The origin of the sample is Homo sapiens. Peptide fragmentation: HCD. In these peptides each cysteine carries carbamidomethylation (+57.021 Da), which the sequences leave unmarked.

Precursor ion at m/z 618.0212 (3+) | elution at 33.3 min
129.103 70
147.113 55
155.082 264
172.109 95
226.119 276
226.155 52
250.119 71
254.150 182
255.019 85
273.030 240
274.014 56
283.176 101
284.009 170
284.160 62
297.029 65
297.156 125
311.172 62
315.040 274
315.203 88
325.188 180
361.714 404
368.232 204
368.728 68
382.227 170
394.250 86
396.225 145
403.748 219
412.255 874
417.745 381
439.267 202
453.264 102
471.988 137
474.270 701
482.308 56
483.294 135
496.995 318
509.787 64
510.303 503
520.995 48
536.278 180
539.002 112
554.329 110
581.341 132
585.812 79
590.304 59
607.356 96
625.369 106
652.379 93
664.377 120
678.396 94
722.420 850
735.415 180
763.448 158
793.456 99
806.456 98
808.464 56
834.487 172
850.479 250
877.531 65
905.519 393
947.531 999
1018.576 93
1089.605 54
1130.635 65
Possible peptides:
1) PGKAGVPGVAAPGAPAAAPPAK 99%
Mods: none
Calculated mass: 1851.0367 Da
Mass error: +2.8 ppm
Share of listed intensity explained: 71%
Bond coverage: 17 of 21
Source protein: Serine/threonine-protein kinase PLK1 (PLK1, P53350)
Species: Homo sapiens
Measured neutral mass: 1851.042 Da
Order not fixed by the main ion series: P1-G2, A4-V6, P20-A21
Ion assignments: y1 (147.113), y3 (315.203), y4 (412.255), y5 (483.294), y6 (554.329), y7 (625.369), y8 (722.420), y8++ (361.714), y9 (793.456), y10 (850.479), y11 (947.531), y11++ (474.270), y12 (1018.576), y12++ (509.787), y13 (1089.605), b2 (155.082), b3 (283.176), b6 (510.303), b7 (607.356), b8 (664.377), b9 (763.448), b9++ (382.227), b10 (834.487), b10++ (417.745), b11 (905.519), b11++ (453.264), b14 (1130.635), y1-H2O (129.103), a6 (482.308), a11 (877.531), int(APG) (226.119), int(GVP) (254.150), int(AAPG) (297.156), int(GVPG) (311.172), int(AGVP) (325.188), int(PGVAA) (396.225)